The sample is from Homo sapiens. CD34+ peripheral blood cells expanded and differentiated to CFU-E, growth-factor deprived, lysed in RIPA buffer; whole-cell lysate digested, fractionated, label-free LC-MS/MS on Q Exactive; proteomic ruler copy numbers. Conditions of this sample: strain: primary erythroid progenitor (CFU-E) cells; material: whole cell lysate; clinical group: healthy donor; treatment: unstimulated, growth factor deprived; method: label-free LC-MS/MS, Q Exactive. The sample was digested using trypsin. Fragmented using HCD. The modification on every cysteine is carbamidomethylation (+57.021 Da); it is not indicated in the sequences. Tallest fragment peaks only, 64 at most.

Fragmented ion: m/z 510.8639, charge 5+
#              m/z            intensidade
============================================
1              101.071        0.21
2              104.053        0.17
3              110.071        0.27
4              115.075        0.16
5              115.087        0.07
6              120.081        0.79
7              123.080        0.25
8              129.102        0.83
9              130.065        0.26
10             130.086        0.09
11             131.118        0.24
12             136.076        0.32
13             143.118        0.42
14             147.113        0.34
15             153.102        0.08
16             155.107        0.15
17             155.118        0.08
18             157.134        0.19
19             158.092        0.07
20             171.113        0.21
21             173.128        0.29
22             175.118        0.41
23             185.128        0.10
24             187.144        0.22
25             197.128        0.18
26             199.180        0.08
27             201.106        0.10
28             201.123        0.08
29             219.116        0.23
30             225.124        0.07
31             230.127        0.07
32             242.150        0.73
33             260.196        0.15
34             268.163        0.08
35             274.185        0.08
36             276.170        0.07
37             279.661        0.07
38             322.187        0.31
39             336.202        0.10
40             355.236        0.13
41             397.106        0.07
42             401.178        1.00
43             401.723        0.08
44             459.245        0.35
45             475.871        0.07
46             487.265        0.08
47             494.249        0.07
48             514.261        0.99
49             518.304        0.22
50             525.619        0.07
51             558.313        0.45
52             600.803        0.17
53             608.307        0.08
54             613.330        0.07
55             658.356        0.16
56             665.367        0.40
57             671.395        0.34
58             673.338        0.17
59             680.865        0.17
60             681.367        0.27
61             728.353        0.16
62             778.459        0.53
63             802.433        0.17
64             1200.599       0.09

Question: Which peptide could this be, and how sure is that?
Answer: REDIVDTM(+15.99)VFKPSDVMLVHFR
Confidence: 99%
Not ruled out: none found

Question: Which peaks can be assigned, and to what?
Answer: 104.053 -> immonium M | 110.071 -> immonium H | 120.081 -> immonium F | 158.092 -> y1-NH3 | 175.118 -> y1 | 230.127 -> y3++ | 276.170 -> int FK | 279.661 -> y4++ | 322.187 -> y2 | 336.202 -> y5++ | 401.178 -> b3 | 401.723 -> y6++ | 459.245 -> y3 | 514.261 -> b4 | 525.619 -> y13+++ | 558.313 -> y4 | 608.307 -> y15+++ | 613.330 -> b5 | 671.395 -> y5 | 728.353 -> b6 | 802.433 -> y6

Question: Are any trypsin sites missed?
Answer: Cleavage was missed after R1, for a total of 1.

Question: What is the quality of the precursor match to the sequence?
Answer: The m/z calculates to 510.8627, so the error is +2.4 ppm.

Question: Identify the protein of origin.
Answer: Ataxin-2-like protein (ATXN2L, Q8WWM7), residues 176 to 196.